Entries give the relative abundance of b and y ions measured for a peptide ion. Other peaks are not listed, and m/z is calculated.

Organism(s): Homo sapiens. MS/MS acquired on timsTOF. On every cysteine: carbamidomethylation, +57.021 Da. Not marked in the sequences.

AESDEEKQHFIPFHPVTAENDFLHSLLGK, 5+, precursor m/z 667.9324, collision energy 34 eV
	1640.864 0.18 "y15"
	1444.743 0.25 "y13"
	1343.695 0.22 "y12"
	1314.596 0.13 "b11"
	1272.658 0.25 "y11"
	1211.551 0.45 "b21²⁺"
	1201.512 0.22 "b10"
	1143.616 0.28 "y10"
	1068.068 0.35 "y19²⁺"
	1054.444 0.12 "b9"
	1032.495 0.20 "b18²⁺"
	1029.573 0.29 "y9"
	1011.526 0.30 "y18²⁺"
	996.976 0.46 "b17²⁺"
	917.385 0.23 "b8"
	914.546 0.27 "y8"
	889.465 0.19 "y16²⁺"
	848.392 0.23 "b14²⁺"
	820.936 0.44 "y15²⁺"
	779.862 0.35 "b13²⁺"
	772.409 0.20 "y14²⁺"
	767.477 0.25 "y7"
	722.875 0.71 "y13²⁺"
	672.351 0.37 "y12²⁺"
	661.231 0.16 "b6"
	657.802 0.50 "b11²⁺"
	654.393 0.48 "y6"
	527.725 0.56 "b9²⁺"
	517.334 1.00 "y5"
	457.777 0.37 "y8²⁺"
	430.302 0.40 "y4"
	403.146 0.36 "b4"
	327.700 0.51 "y6²⁺"
	317.218 0.37 "y3"
	288.119 0.14 "b3"

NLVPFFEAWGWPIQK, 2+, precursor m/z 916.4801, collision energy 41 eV
	1604.826 0.34 "y13"
	1505.758 0.26 "y12"
	1408.705 0.24 "y11"
	1347.652 0.36 "b11"
	1261.636 0.16 "y10"
	1114.568 0.12 "y9"
	1104.551 0.26 "b9"
	985.525 0.29 "y8"
	914.488 0.56 "y7"
	847.435 0.32 "b7"
	728.409 0.32 "y6"
	718.392 0.12 "b6"
	671.388 0.56 "y5"
	485.308 0.29 "y4"
	424.255 0.40 "b4"
	327.203 1.00 "b3"
	275.171 0.20 "y2"
	228.134 0.34 "b2"

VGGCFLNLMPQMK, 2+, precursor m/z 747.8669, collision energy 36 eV
	1121.585 0.22 "y9"
	1089.522 0.31 "b10"
	992.469 0.12 "b9"
	974.516 0.39 "y8"
	861.432 0.65 "y7"
	861.429 0.24 "b8"
	748.345 0.23 "b7"
	747.389 0.91 "y6"
	634.305 0.60 "y5"
	634.302 0.78 "b6"
	521.218 0.17 "b5"
	503.265 1.00 "y4"
	406.212 0.30 "y3"
	374.149 0.65 "b4"
	278.153 0.30 "y2"

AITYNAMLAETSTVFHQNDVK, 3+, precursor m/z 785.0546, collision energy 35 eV
	1588.797 0.30 "y14"
	1404.675 1.00 "y12"
	1275.633 0.48 "y11"
	1174.585 0.30 "y10"
	1141.560 0.37 "y20²⁺"
	1087.553 0.54 "y9"
	1085.018 0.87 "y19²⁺"
	1034.494 0.93 "y18²⁺"
	986.505 0.60 "y8"
	952.962 0.54 "y17²⁺"
	949.481 0.32 "b9"
	895.941 0.37 "y16²⁺"
	887.437 0.66 "y7"
	878.444 0.55 "b8"
	860.422 0.32 "y15²⁺"
	794.902 0.95 "y14²⁺"
	765.360 0.75 "b7"
	740.369 0.37 "y6"
	738.360 0.98 "y13²⁺"
	702.841 0.72 "y12²⁺"
	638.320 0.53 "y11²⁺"
	634.320 0.57 "b6"
	603.310 0.39 "y5"
	587.796 0.73 "y10²⁺"
	563.282 0.54 "b5"
	449.239 0.67 "b4"
	370.688 0.75 "y6²⁺"
	302.158 0.73 "y5²⁺"
	286.176 0.98 "b3"

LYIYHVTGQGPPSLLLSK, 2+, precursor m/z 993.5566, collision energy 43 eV
	1132.579 0.45 "b10"
	1096.636 0.46 "y11"
	1075.557 0.36 "b9"
	890.477 0.56 "b7"
	789.429 0.72 "b6"
	690.361 1.00 "b5"
	460.313 0.55 "y4"

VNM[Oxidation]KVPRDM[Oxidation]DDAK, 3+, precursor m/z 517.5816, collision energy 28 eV
	1062.488 0.37 "y9"
	866.367 0.20 "y7"
	726.334 0.95 "y12²⁺"
	669.313 0.68 "y11²⁺"
	595.795 0.62 "y10²⁺"
	552.270 1.00 "b9²⁺"
	343.189 0.62 "b6²⁺"

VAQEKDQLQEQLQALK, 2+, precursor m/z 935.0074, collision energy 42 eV
	1441.801 0.45 "y12"
	1313.706 0.29 "y11"
	1297.638 0.32 "b11"
	1198.679 0.38 "y10"
	1169.580 0.37 "b10"
	1070.620 0.43 "y9"
	1040.537 0.21 "b9"
	957.536 0.42 "y8"
	829.478 0.80 "y7"
	799.394 0.52 "b7"
	700.435 0.43 "y6"
	671.336 0.45 "b6"
	572.377 0.32 "y5"
	459.293 0.45 "y4"
	428.214 0.35 "b4"
	299.171 1.00 "b3"

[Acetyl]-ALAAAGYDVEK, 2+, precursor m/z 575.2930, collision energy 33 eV
	1036.531 0.29 "y10"
	923.447 1.00 "y9"
	852.410 0.73 "y8"
	781.373 0.70 "y7"
	775.362 0.08 "b8"
	710.336 0.58 "y6"
	653.314 0.16 "y5"
	497.272 0.19 "b6"
	490.251 0.42 "y4"
	440.250 0.11 "b5"
	375.224 0.31 "y3"
	369.213 0.19 "b4"
	298.176 0.40 "b3"
	276.155 0.22 "y2"
	227.139 0.19 "b2"

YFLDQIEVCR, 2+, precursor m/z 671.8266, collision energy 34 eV
	1179.583 0.13 "y9"
	1032.514 0.35 "y8"
	919.430 0.33 "y7"
	804.403 0.18 "y6"
	780.393 0.36 "b6"
	676.345 0.50 "y5"
	667.309 0.20 "b5"
	563.261 1.00 "y4"
	539.250 0.28 "b4"
	434.218 0.62 "y3"
	424.223 0.33 "b3"
	335.150 0.26 "y2"
	311.139 0.77 "b2"